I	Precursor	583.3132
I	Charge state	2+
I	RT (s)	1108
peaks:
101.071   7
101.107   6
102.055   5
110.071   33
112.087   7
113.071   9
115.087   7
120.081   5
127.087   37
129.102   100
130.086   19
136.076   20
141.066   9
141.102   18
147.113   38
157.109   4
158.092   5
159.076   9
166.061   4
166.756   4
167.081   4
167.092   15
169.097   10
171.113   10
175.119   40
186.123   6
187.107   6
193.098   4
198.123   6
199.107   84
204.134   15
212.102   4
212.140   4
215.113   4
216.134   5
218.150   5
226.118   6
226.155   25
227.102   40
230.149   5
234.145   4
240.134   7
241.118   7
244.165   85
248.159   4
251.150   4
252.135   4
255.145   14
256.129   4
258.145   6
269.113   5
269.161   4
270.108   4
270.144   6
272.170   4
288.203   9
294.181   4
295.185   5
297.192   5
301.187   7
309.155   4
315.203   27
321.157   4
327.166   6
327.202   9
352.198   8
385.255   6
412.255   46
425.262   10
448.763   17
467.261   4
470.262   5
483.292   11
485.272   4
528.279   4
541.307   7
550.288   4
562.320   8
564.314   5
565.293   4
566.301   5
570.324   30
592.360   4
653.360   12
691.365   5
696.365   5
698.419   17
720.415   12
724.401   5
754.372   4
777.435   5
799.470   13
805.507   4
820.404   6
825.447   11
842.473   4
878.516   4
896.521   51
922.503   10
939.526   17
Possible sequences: {"(carb)-PEPTKSAPAPK": "99%"}
Formula: C51H84N14O17
Monoisotopic mass: 1164.6139 Da
Share of listed intensity explained: 44%
Bond coverage: 10 of 10
From protein: Histone H2B type 1-D (H2BC5, P58876)
Protein's organism: Homo sapiens
Stretches of unproven order: none
Peak annotations:
147.11  y1 +K
244.17  y2 +P
315.20  y3 +A
412.26  y4 +P
483.29  y5 +A
570.32  y6 +S
698.42  y7 +K
799.47  y8 +T
896.52  y9 +P
448.76  y9++
141.07  b1 +(carb)-P
270.11  b2 +E
754.37  b7
129.10  y1-H2O
130.09  y1-NH3
226.16  y2-H2O
297.19  y3-H2O
878.52  y9-H2O
113.07  a1
240.13  int. APA
256.13  int. SAP
327.17  int. SAPA
327.20  int. PTK
485.27  int. PTKSA
101.11  K immonium
102.06  E immonium

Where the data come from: The biological source of the sample is Homo sapiens. Digestion enzyme: trypsin. The fragments were produced by HCD.